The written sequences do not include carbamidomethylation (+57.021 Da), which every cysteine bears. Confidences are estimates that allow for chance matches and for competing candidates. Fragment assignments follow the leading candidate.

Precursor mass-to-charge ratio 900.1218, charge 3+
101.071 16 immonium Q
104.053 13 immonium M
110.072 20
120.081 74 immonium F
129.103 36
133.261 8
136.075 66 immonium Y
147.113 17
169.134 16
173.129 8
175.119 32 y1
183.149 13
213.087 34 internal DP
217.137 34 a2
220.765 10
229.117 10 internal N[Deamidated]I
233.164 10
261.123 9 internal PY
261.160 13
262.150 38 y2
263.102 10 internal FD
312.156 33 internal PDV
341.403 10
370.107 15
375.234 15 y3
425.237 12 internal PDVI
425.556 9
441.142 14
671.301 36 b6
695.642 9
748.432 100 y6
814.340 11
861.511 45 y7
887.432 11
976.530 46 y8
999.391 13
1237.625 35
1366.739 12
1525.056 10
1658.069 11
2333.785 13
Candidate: IMDPDVITGYN[Deamidated]IQNFDLPYLISR 0.45; alternatively IMDPDVITGYNIQ[Deamidated]NFDLPYLISR 0.25; alternatively IMDPDVITGYNIQN[Deamidated]FDLPYLISR 0.15; alternatively none of these 0.15
Localization is not certain.
Protein match: DNA polymerase delta catalytic subunit (POLD1, P28340) | Protein positions: 387-409

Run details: The sample originates from Homo sapiens. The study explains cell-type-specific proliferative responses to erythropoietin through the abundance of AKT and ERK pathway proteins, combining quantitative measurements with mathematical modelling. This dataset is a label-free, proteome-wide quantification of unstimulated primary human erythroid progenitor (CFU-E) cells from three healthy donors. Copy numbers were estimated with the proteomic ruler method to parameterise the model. Sample conditions: strain: primary erythroid progenitor (CFU-E) cells; material: whole cell lysate; clinical group: healthy donor; treatment: unstimulated, growth factor deprived; method: label-free LC-MS/MS, Q Exactive. Proteins were digested with trypsin. Precursors were fragmented using HCD.